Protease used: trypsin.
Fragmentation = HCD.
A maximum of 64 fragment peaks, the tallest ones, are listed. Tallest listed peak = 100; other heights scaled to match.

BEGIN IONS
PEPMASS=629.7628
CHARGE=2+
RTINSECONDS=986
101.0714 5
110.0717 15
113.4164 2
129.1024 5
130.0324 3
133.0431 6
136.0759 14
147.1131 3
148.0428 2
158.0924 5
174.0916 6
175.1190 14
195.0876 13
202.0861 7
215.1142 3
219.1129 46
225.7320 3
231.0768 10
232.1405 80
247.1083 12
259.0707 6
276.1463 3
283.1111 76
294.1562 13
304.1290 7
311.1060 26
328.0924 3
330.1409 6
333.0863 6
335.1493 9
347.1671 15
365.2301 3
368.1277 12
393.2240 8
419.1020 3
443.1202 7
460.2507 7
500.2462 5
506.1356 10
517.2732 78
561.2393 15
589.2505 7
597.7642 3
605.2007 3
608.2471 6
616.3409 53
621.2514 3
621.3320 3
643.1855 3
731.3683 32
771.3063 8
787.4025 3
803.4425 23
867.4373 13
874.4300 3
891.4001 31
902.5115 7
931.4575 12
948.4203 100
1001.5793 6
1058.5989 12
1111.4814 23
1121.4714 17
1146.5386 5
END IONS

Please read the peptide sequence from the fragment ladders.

Neutral mass 1257.511 Da (precursor m/z 629.7628, 2+).

y-ion ladder, read starting at the C-terminus, from H2O plus a proton (19.018):
y1 175.1190: +156.1012 = R
y2 232.1405: +57.0215 = G
y3 347.1671: +115.0266 = D
y4 460.2507: +113.0836 = L/I
y5 517.2732: +57.0225 = G
y6 616.3409: +99.0677 = V
y7 731.3683: +115.0274 = D
y8 891.4001: +160.0318 = C(+57.02)
y9 948.4203: +57.0202 = G
y10 1111.4814: +163.0611 = Y
Going from the last y ion to the whole peptide (MH+): 147.04 = M(+15.99)

Starting from a proton (1.007), the b series reads from the N-terminus:
b2 311.1060: +310.0987 = a mass that would fit M(+15.99) + Y
b3 368.1277: +57.0217 = G
b5 643.1855: +275.0578 = a mass that would fit C(+57.02) + D

The sequence assigned to this spectrum is M[Oxidation]YGC[Carbamidomethyl]DVGLDGR, and its computed mass is 1257.512 Da. The steps do not tell L from I, so the letters chosen there are not shown by the ladders.

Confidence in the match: 0.99
Marked peaks: 948.4203 (y9), 232.1405 (y2), 517.2732 (y5), 283.1111 (a2), 616.3409 (y6), 731.3683 (y7), 891.4001 (y8), 311.1060 (b2), 1111.4814 (y10), 347.1671 (y3), 175.1190 (y1), 136.0759 (imm Y), 247.1083 (b2-64), 368.1277 (b3), 460.2507 (y4), 304.1290 (b3-64), 333.0863 (internal GC[Carbamidomethyl]D), 133.0431 (imm C(cam)), 330.1409 (y3-17), 500.2462 (y5-17), 158.0924 (y1-17), 597.7642 (parent-64(2+)), 643.1855 (b5), 621.2514 (parent-17(2+)), 215.1142 (y2-17)